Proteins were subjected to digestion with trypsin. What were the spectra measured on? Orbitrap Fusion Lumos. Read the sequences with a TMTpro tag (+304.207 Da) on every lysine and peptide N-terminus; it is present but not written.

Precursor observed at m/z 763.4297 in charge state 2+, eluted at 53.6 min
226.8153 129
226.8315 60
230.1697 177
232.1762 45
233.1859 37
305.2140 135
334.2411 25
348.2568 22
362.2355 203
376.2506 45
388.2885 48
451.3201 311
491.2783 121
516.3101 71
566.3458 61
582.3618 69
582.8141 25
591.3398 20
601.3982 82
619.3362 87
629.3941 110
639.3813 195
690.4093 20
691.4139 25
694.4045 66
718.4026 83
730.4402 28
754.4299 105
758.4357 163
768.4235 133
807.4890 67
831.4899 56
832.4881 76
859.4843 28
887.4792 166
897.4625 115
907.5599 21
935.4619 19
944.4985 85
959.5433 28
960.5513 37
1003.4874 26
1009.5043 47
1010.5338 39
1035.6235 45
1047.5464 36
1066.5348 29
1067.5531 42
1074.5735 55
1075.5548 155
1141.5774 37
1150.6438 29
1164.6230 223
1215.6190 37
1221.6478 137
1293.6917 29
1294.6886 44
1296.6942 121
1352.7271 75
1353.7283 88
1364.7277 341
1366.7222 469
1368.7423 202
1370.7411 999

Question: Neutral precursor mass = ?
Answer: 1524.845 Da, calculated as (m/z − 1.00728) × 2.

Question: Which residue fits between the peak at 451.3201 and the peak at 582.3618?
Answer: The gap equals 131.0417 and corresponds to methionine (M), which has a residue mass of 131.0405.

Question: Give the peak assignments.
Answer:
305.2140 tag ion
334.2411 a1
362.2355 b1
451.3201 y1
516.3101 b3
582.3618 y2
582.8141 y8++
601.3982 a4
629.3941 b4
639.3813 y3
730.4402 a5
754.4299 prec-H2O++
758.4357 b5
768.4235 y4
859.4843 a6
887.4792 b6
897.4625 y5
944.4985 b7
1164.6230 y8

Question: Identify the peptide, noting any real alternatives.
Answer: GPGLEEGMK
Match confidence: 99%
Alternative assignments: none found
Probably co-isolated: ADQVLQDK, 2+, precursor 762.95. Ions: b2 491.2783, y2 566.3458, b3 619.3362, y3 694.4045, b4 718.4026, y4 807.4890, b5 831.4899, b6 959.5433, b7 1074.5735